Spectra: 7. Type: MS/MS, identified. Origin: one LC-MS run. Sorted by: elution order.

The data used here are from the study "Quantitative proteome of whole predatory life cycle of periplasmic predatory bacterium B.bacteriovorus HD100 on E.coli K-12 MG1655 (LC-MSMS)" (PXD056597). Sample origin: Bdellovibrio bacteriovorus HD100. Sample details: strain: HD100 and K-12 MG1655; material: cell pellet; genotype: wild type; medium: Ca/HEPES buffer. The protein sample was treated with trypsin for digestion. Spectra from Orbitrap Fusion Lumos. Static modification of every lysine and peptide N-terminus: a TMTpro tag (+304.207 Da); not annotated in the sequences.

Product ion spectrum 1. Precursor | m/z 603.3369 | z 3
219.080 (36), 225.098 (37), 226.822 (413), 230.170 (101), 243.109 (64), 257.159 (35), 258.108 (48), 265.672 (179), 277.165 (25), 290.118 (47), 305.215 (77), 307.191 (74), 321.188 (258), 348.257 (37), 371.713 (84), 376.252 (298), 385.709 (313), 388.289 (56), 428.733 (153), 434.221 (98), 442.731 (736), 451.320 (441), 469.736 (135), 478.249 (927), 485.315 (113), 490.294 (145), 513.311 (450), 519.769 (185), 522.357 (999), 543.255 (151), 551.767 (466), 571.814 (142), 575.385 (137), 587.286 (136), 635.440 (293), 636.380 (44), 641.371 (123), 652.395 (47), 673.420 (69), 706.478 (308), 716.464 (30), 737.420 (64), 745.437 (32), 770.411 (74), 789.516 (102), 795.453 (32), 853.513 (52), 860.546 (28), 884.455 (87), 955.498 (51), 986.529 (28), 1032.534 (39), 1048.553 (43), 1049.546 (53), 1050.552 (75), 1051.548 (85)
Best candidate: AHQENAM[Oxidation]AIAK
Confidence: 0.99
Mass error: -1.0 ppm | Intensity explained: 74% | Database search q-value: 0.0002 | Source protein: Cystathionine gamma-lyase (metB, Q6MGX4) | Order not fixed by the main ion series: none
Identified fragments: 219.080 [internal AM[Oxidation]], 257.159 [b2(2+)], 258.108 [internal QE], 290.118 [internal AM[Oxidation]A], 305.215 [intact tag], 321.188 [b3(2+)], 348.257 [a1], 376.252 [b1], 385.709 [b4(2+)], 434.221 [b5-NH3(2+)], 442.731 [b5(2+)], 451.320 [y1], 469.736 [b6-NH3(2+)], 478.249 [b6(2+)], 485.315 [a2], 513.311 [b2], 522.357 [y2], 543.255 [b7-NH3(2+)], 551.767 [b7(2+)], 587.286 [b8(2+)], 635.440 [y3], 641.371 [b3], 706.478 [y4], 770.411 [b4], 789.516 [y5-CH4SO], 853.513 [y5], 884.455 [b5], 955.498 [b6]

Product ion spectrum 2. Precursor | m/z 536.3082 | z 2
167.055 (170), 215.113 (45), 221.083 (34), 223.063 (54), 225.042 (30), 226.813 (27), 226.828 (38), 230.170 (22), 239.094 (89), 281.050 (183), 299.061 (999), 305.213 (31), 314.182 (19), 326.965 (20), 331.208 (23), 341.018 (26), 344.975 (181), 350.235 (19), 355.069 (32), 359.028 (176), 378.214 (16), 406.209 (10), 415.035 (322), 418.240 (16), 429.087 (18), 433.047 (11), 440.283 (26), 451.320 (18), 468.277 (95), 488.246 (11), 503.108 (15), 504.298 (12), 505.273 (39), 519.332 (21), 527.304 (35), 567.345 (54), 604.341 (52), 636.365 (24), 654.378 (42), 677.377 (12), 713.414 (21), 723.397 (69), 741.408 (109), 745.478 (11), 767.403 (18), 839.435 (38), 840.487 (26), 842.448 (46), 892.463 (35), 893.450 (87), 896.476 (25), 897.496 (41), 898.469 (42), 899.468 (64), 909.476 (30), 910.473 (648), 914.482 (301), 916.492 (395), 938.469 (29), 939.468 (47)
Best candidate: YVSSVGR
Confidence: 0.90
Mass error: -2.5 ppm | Intensity explained: 15% | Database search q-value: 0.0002 | Source protein: Lipoprotein (Bd1594, Q6MMN2) | Order not fixed by the main ion series: V5-G6
Identified fragments: 215.113 [y2-NH3], 305.213 [intact tag], 314.182 [y3-NH3], 331.208 [y3], 418.240 [y4], 440.283 [a1], 468.277 [b1], 488.246 [y5-NH3], 505.273 [y5], 527.304 [p-H2O(2+)], 567.345 [b2], 604.341 [y6], 636.365 [b3-H2O], 654.378 [b3], 713.414 [a4], 723.397 [b4-H2O], 741.408 [b4], 897.496 [b6]

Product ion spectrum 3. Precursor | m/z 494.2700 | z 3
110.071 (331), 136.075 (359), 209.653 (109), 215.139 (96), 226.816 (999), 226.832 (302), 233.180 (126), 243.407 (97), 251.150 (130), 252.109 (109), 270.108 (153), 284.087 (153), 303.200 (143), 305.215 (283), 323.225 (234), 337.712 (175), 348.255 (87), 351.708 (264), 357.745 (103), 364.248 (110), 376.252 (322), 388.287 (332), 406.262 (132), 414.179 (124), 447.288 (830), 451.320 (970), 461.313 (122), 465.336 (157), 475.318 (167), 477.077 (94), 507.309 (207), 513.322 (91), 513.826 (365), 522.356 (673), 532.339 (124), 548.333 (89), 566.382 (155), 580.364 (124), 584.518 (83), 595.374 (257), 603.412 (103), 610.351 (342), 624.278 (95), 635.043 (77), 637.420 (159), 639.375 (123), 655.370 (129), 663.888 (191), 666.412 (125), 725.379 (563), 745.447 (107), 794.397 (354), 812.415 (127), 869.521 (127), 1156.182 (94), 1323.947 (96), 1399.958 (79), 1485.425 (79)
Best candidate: AAYDSM[Oxidation]AK
Confidence: 0.99
Mass error: -0.5 ppm | Intensity explained: 39% | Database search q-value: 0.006 | Source protein: Urocanate hydratase (hutU, Q6MJM2) | Order not fixed by the main ion series: none
Identified fragments: 136.075 [Y immonium], 305.215 [intact tag], 348.255 [a1], 376.252 [b1], 447.288 [b2], 451.320 [y1], 522.356 [y2], 610.351 [b3], 725.379 [b4], 794.397 [b5-H2O], 812.415 [b5]

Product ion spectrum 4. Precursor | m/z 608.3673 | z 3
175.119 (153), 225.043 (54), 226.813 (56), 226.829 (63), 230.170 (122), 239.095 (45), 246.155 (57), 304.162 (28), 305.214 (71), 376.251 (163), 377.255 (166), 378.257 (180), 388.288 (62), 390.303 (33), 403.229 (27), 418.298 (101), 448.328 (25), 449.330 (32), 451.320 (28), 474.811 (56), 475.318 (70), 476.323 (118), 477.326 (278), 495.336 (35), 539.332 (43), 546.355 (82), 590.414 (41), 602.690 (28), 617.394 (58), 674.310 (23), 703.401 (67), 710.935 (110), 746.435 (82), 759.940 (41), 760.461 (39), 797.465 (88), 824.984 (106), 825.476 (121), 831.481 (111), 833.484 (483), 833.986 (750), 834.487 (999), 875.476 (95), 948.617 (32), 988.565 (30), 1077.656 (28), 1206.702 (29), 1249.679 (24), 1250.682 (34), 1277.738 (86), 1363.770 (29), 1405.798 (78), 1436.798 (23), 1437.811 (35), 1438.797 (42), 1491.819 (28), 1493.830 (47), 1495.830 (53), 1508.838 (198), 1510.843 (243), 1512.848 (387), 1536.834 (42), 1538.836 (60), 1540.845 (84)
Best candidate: LQAEELKVER
Confidence: 0.99
Mass error: -0.5 ppm | Intensity explained: 21% | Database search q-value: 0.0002 | Source protein: L,D-TPase catalytic domain-containing protein (Bd2061, Q6MLF0) | Order not fixed by the main ion series: none
Identified fragments: 175.119 [y1], 304.162 [y2], 305.214 [intact tag], 390.303 [a1], 403.229 [y3], 418.298 [b1], 474.811 [y5(2+)], 539.332 [y6(2+)], 546.355 [b2], 602.690 [p-NH3(3+)], 617.394 [b3], 703.401 [y9(2+)], 710.935 [b7(2+)], 746.435 [b4], 760.461 [b8(2+)], 824.984 [b9(2+)], 875.476 [b5], 948.617 [y5], 988.565 [b6], 1077.656 [y6], 1206.702 [y7], 1277.738 [y8], 1405.798 [y9]

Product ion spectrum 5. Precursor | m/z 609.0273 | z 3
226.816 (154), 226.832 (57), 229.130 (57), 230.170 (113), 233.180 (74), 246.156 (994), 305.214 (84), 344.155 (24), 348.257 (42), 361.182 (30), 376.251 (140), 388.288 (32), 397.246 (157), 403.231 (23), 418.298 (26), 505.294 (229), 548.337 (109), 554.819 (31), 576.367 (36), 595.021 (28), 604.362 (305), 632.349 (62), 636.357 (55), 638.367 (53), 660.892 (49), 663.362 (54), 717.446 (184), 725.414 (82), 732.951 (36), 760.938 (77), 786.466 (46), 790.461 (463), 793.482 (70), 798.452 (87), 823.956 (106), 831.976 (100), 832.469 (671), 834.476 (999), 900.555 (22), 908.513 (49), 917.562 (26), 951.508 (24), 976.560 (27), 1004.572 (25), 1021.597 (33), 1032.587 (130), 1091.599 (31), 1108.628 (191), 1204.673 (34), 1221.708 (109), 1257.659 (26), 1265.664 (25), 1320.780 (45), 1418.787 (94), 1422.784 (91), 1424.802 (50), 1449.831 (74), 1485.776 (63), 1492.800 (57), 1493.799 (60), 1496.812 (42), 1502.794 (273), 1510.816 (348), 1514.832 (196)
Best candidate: AEVISIDKDAR
Confidence: 0.99
Mass error: -0.1 ppm | Intensity explained: 49% | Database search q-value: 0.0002 | Source protein: Small ribosomal subunit protein bS1 (rpsA, Q6MP05) | Order not fixed by the main ion series: A10-R11
Identified fragments: 229.130 [y2-NH3], 246.156 [y2], 305.214 [intact tag], 344.155 [y3-NH3], 348.257 [a1], 361.182 [y3], 376.251 [b1], 397.246 [y4(2+)], 505.294 [b2], 548.337 [internal DK], 554.819 [y7(2+)], 576.367 [a3], 604.362 [b3], 660.892 [y9(2+)], 663.362 [internal DKD], 717.446 [b4], 725.414 [y10(2+)], 732.951 [b8(2+)], 786.466 [b5-H2O], 790.461 [b9(2+)], 793.482 [y4], 908.513 [y5], 917.562 [b6], 1004.572 [y6-NH3], 1021.597 [y6], 1032.587 [b7], 1091.599 [y7-NH3], 1108.628 [y7], 1221.708 [y8], 1320.780 [y9], 1449.831 [y10]

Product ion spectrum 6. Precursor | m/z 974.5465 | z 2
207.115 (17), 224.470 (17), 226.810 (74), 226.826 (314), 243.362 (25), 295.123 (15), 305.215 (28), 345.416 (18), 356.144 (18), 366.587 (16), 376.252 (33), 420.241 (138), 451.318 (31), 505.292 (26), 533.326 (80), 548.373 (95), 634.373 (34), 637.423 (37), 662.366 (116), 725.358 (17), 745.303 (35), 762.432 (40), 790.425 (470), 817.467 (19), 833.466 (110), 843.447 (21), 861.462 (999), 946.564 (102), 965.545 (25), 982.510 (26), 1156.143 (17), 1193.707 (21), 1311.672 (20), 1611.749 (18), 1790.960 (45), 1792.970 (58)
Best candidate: AESYGGISELSVK
Confidence: 0.90
Mass error: -1.3 ppm | Intensity explained: 8% | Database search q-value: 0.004 | Source protein: Bdellovibrio beta-sandwich domain-containing protein (Bd1045, Q6MP23) | Order not fixed by the main ion series: S3-Y4, G5-I7, S8-L10, S11-V12
Identified fragments: 305.215 [intact tag], 376.252 [b1], 451.318 [y1], 505.292 [b2], 637.423 [y3], 965.545 [p-H2O(2+)], 982.510 [b7], 1193.707 [y9], 1311.672 [b10]

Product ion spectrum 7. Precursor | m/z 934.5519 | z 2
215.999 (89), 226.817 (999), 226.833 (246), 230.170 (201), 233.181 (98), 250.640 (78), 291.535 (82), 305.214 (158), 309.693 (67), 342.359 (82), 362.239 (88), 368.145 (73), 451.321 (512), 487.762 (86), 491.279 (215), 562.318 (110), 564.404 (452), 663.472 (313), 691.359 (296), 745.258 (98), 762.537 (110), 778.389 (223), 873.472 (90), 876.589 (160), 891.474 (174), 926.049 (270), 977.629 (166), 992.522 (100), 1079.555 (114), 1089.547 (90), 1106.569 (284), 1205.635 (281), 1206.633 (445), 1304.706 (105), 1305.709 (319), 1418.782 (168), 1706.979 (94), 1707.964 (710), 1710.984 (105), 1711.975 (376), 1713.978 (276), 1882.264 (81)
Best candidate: GEAESLTNVVLK
Confidence: 0.99
Mass error: -1.0 ppm | Intensity explained: 46% | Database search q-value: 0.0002 | Source protein: Xaa-Pro aminopeptidase (pepP, Q6MN88) | Order not fixed by the main ion series: none
Identified fragments: 305.214 [intact tag], 362.239 [b1], 451.321 [y1], 491.279 [b2], 562.318 [b3], 564.404 [y2], 663.472 [y3], 691.359 [b4], 762.537 [y4], 778.389 [b5], 873.472 [b6-H2O], 876.589 [y5], 891.474 [b6], 926.049 [p-NH3(2+)], 977.629 [y6], 992.522 [b7], 1089.547 [b8-NH3], 1106.569 [b8], 1205.635 [b9], 1304.706 [b10]